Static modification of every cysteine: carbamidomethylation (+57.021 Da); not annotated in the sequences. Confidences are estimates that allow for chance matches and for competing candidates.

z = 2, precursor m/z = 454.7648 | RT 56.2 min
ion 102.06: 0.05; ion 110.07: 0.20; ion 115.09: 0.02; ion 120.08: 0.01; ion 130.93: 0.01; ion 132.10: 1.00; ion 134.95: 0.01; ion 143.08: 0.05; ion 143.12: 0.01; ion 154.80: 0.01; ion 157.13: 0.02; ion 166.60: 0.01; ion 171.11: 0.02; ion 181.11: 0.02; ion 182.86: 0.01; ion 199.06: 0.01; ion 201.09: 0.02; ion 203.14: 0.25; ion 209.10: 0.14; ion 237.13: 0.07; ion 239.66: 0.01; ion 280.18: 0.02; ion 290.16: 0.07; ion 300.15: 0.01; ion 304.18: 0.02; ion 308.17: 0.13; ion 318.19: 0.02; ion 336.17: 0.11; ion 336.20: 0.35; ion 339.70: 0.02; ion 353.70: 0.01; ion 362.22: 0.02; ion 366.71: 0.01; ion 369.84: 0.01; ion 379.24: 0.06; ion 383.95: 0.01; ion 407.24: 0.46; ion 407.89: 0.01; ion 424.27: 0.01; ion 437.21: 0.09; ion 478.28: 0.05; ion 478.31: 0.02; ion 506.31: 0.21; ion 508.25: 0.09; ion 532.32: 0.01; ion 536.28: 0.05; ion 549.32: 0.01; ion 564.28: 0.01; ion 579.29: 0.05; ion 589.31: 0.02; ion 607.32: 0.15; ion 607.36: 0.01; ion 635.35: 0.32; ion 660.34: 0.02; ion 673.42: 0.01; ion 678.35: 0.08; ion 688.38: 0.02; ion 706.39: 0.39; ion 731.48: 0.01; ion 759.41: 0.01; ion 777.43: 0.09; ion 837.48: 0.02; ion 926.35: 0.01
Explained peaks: [(132.10, "y1"), (203.14, "y2"), (336.20, "b3"), (407.24, "b4"), (506.31, "b5"), (635.35, "b6"), (706.39, "b7"), (353.70, "b7 2+"), (777.43, "b8"), (318.19, "b3-H2O"), (688.38, "b7-H2O"), (759.41, "b8-H2O"), (379.24, "a4"), (478.31, "a5"), (607.36, "a6"), (115.09, "int. AA-CO"), (143.08, "int. AA"), (143.12, "int. AV-CO"), (171.11, "int. AV"), (181.11, "int. HA-CO"), (201.09, "int. EA"), (209.10, "int. HA"), (237.13, "int. VH"), (300.15, "int. AVE"), (308.17, "int. VHA"), (437.21, "int. HAVE"), (102.06, "immonium E"), (110.07, "immonium H")]
Assignment: VVHAVEAAL, 98%
Modifications: none; Molecular formula: C41H69N11O12; Mass error: +2.6 ppm; Explained intensity: 80%; Bond coverage: 6 of 8; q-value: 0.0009; From protein: Alpha-2-HS-glycoprotein (AHSG, A0A5F5Q0V8); Organism: Equus caballus; Neutral mass: 907.515 Da; Order not fixed by the main ion series: V1-H3

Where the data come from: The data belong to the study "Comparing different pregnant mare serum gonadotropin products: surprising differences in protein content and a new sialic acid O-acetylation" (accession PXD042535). Sample: Equus caballus. Conditions of this sample: material: pregnant mare serum gonadotropin product; product: company D. The digest was prepared with trypsin. Acquired on Q Exactive.